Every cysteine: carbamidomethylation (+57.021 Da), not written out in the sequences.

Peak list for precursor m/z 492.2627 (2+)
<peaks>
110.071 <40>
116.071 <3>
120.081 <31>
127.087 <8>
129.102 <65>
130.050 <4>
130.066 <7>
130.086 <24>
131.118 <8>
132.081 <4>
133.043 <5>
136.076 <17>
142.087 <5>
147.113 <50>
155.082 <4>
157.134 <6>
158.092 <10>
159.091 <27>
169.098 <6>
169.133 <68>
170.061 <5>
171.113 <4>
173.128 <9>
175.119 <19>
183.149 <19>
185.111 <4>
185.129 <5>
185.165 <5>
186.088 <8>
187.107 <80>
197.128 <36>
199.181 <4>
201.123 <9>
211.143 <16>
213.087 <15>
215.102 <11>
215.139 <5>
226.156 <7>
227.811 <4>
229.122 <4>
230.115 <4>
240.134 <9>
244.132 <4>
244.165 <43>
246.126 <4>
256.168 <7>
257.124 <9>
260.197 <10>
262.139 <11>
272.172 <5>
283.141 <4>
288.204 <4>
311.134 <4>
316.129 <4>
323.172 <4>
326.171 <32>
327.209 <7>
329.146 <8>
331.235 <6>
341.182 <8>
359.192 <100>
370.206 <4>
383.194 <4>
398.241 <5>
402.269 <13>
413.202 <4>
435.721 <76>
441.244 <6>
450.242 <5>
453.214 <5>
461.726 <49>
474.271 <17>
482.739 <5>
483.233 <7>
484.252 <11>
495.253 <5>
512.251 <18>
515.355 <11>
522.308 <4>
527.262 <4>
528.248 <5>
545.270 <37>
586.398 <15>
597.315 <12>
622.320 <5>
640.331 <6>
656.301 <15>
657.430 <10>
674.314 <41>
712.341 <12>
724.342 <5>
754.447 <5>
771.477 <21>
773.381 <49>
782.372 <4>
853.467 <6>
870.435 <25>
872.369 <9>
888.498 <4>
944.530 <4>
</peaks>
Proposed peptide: LPVEWPDK
ID confidence: near certain
Molecular formula: C47H70N10O13
Monoisotopic mass: 982.5124 Da
Precursor mass error: -1.6 ppm
Explained intensity: 43%
Bonds covered: 7 of 7
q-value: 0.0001
Protein match: Prostaglandin reductase 1 (Ptgr1, Q91YR9)
Position in protein: 105-112
Protein's organism: Mus musculus
Order not fixed by the main ion series: none
Peak assignments: y1 147.113 | y2 262.139 | y3 359.192 | y4 545.270 | y5 674.314 | y6 773.381 | y7 870.435 | y7^2+ 435.721 | b2 211.143 | y1-18 129.102 | y1-17 130.086 | y2-18 244.132 | y3-18 341.182 | y4-18 527.262 | y4-17 528.248 | y5-18 656.301 | y5-17^2+ 329.146 | a2 183.149 | internal PVE 326.171 | internal PVEW 512.251 | W immonium 159.091
Probably mixed in: LCDFGFAR, charge 2, m/z 493.23; its peaks: y1 175.119 | y4 450.242 | y5 597.315 | y6 712.341 | y7 872.369

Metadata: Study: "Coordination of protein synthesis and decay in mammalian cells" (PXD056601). The sample originates from Mus musculus. Digestion enzyme: trypsin. Setup: Orbitrap Exploris 480, HCD.